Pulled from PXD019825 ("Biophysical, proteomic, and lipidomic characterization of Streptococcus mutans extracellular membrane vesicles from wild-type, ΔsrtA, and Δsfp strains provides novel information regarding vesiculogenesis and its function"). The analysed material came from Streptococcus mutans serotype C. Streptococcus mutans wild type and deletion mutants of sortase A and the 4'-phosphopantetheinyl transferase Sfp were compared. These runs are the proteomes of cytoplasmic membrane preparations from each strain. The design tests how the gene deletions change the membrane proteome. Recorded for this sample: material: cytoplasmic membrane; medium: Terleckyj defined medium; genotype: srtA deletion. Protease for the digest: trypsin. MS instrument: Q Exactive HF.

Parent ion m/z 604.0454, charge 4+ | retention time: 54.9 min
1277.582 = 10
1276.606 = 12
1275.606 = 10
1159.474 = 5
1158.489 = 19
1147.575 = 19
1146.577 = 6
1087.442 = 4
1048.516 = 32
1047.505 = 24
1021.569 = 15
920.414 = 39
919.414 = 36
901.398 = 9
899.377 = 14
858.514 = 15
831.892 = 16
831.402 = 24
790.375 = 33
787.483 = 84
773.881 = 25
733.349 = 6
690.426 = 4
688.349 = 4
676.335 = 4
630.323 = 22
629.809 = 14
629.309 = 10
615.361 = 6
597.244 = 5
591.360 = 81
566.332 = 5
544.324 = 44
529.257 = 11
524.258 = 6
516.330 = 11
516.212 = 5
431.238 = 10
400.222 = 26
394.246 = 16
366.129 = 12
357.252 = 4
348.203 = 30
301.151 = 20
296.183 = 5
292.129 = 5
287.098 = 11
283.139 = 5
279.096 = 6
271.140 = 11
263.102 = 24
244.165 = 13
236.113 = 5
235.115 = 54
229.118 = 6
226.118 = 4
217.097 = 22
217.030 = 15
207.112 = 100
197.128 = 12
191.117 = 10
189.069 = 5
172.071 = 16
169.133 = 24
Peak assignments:
207.112 a2
217.097 b2-H2O
244.165 y2
292.129 int. GAY
296.183 y5^2
301.151 int. GDK
348.203 int. PHL
357.252 y3
394.246 y7^2
431.238 int. PVPH
544.324 int. PVPHL
591.360 y5
690.426 y6
787.483 y7
858.514 y8
1021.569 y9
Assignment: AYDGDKGPNTGGMGAYAPVPHLPK
P(correct): 90%
Calculated monoisotopic mass: 2412.1532 Da | Error: -0.3 ppm | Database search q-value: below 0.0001 | Source protein: Phosphoribosylamine--glycine ligase (purD, A0AAX1K244) | Protein positions: 217-240 | Species: Streptococcus mutans | Observed mass: 2412.152 Da | Stretches of unproven order: A1-A15, P20-H21, P23-K24